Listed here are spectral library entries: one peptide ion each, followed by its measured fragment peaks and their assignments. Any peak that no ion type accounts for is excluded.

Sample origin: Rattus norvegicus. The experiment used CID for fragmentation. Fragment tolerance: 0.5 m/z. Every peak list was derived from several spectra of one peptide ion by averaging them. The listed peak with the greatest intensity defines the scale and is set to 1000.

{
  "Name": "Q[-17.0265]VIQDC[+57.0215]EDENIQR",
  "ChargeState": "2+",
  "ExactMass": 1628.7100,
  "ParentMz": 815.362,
  "mz_values": [303.20,416.30,530.30,531.30,567.30,653.90,659.40,710.40,727.20,728.30,756.40,757.30,774.40,775.50,806.50,856.30,857.20,885.50,886.30,903.40,904.50,971.20,1046.40,1063.40,1064.40,1100.20,1101.30,1160.40,1161.40,1178.40,1179.30,1196.50,1214.20,1309.40,1327.40,1328.40],
  "intensity_values": [303,199,541,78,103,826,128,625,131,47,49,75,337,95,82,124,39,41,41,188,42,84,45,200,65,305,83,62,104,526,132,34,104,74,1000,298],
  "label": ["y2","y3","y4","y4 13C","b5","y10^2","y5","y11^2","b6","b6 13C","y6-18","y6-17","y6","y6 13C","prec-18^2","b7","b7 13C","y7-18","y7-17","y7","y7 13C","b8","y8-17","y8","y8 13C","b9","b9 13C","y9-18","y9-17","y9","y9 13C","b10-18","b10","b11-18","b11","b11 13C"]
}
Match confidence: firm

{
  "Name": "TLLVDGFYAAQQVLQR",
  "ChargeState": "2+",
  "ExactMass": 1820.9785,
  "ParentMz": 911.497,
  "mz_values": [303.20,399.30,416.30,417.30,515.40,516.40,542.30,643.40,644.40,728.30,729.40,746.30,771.40,772.50,804.60,825.40,842.50,843.50,891.30,962.40,963.30,980.30,981.40,1033.40,1034.40,1051.40,1052.40,1076.60,1077.60,1161.50,1162.40,1179.40,1180.40,1223.60,1224.70,1280.60,1281.60,1289.50,1290.50,1307.50,1308.50,1388.60,1389.50,1395.60,1396.70,1406.50,1407.50,1494.60,1519.60,1520.60,1630.70,1647.60,1648.60],
  "intensity_values": [445,94,857,131,614,117,117,736,152,210,91,235,824,250,214,142,995,375,386,298,229,303,132,276,141,317,140,961,416,137,93,393,218,185,99,473,267,109,88,461,248,224,178,414,248,1000,562,86,962,598,130,806,623],
  "label": ["y2","a4 or y3-17","y3","y3 13C","y4","y4 13C","b5","y5","y5 13C","b7-18","b7-18 13C","b7","y6","y6 13C","y14^2","y7-17","y7","y7 13C","b8-18","b9-18","b9-18 13C","b9","b9 13C","b10-18","b10-18 13C","b10","b10 13C","y9","y9 13C","b11-18","b11-18 13C","b11","b11 13C","y10","y10 13C","y11","y11 13C","b12-18","b12-18 13C","b12","b12 13C","b13-18","b13-18 13C","y12","y12 13C","b13","b13 13C","y13","b14","b14 13C","b15-17","b15","b15 13C"]
}
Match confidence: firm

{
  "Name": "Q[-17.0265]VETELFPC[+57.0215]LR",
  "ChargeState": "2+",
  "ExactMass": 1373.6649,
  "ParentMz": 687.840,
  "mz_values": [340.20,441.20,448.30,545.30,546.30,552.10,570.10,571.20,665.30,675.30,805.40,812.30,830.20,831.20,934.50],
  "intensity_values": [12,22,13,1000,36,91,256,12,110,34,86,23,797,52,22],
  "label": ["b3","b4","y3","y4","y4 13C","b5-18","b5","b5 13C","b6-18","y5-17","y6","b7-18","b7","b7 13C","y7"]
}
Match confidence: firm